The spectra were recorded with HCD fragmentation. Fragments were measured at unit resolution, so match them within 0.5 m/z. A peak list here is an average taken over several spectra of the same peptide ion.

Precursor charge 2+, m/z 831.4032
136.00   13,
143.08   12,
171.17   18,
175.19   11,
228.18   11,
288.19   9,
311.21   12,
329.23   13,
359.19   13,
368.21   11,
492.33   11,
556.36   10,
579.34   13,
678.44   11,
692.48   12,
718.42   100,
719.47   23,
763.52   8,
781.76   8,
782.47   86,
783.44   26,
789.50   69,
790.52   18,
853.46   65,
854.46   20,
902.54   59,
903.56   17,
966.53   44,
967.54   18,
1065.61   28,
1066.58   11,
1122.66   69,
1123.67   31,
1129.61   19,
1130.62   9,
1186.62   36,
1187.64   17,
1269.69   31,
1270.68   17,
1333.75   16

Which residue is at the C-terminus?
R, that is, arginine.

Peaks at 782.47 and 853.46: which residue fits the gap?
The peaks are 70.99 apart, matching alanine (A) with residue mass 71.04.

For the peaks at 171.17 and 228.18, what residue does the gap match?
The spacing of 57.01 matches glycine (G), whose residue mass is 57.02.

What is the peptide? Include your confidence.
VAGTFGYLAPEYAM[Oxidation]R [almost certain]

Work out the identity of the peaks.
immonium Y 136.00; a2+ 143.08; b2+ 171.17; y1+ 175.19; b3+ 228.18; b4-H2O+ 311.21; b4+ 329.23; y4+ 556.36; b7-H2O+ 678.44; y6+ 782.47; y6+ M+1 783.44; y7+ 853.46; y7+ M+1 854.46; y8+ 966.53; y8+ M+1 967.54; y9+ 1129.61; y9+ M+1 1130.62; y10+ 1186.62; y10+ M+1 1187.64; b12+ 1269.69; b12+ M+1 1270.68; y11+ 1333.75

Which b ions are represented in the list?
b2, b3, b4 and b12.

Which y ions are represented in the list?
y1, y4, y6, y7, y8, y9, y10 and y11.